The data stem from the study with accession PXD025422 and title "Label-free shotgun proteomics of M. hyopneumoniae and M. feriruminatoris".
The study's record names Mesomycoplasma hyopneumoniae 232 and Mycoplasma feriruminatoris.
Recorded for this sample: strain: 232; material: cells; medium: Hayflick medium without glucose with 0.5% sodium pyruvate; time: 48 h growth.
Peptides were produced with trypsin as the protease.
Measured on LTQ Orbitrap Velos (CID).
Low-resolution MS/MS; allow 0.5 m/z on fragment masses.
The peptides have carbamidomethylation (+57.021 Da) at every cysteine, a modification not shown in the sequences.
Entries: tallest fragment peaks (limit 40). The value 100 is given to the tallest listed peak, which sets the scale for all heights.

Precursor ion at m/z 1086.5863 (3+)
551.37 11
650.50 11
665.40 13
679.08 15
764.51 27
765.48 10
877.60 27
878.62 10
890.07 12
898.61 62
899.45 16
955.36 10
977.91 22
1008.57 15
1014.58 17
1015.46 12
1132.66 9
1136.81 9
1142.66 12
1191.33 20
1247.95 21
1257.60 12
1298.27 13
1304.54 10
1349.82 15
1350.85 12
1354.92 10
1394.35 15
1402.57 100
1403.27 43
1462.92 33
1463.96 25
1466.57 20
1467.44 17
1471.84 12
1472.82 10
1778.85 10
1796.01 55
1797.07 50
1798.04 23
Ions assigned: y4 at 551.37, y5 +N at 665.40, y8 +HIV at 1014.58, y9 +Q at 1142.66, y10 +D at 1257.60, y11^2+ +V at 679.08, y12 +D at 1471.84, y15 +PNL at 1796.01, y15^2+ at 898.61, y16^2+ +I at 955.36, y22^2+ at 1304.54, y24^2+ +PV at 1402.57, y25^2+ +K at 1466.57, y25^3+ at 977.91, b12 at 1349.82, b13 +I at 1462.92, y19-18^2+ at 1132.66, y6 or b7 at 764.51, b8 or y7 at 877.60, y20^2+ or b21^2+ at 1191.33, b22^2+ or y21^2+ at 1247.95, y8 isotope at 1015.46, b12 isotope at 1350.85, b13 isotope at 1463.96, y12 isotope at 1472.82, y15 isotope at 1797.07
Best candidate: NLVKPVLLVDEEIPNLDVDQHIVNFQEK
Est. probability: 99%
Other possibilities: -
Precursor mass error: +0.8 ppm
Explained intensity: 75%
Cleavages seen: 12 of 27
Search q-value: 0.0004
Protein match: Phosphate acetyltransferase (pta, Q600E9)
Location: 44-71
Protein's organism: Mesomycoplasma hyopneumoniae
Residues the ladder does not order: N1-V3, P5-V6, L7-E12, P14-L16, H21-V23, F25-K28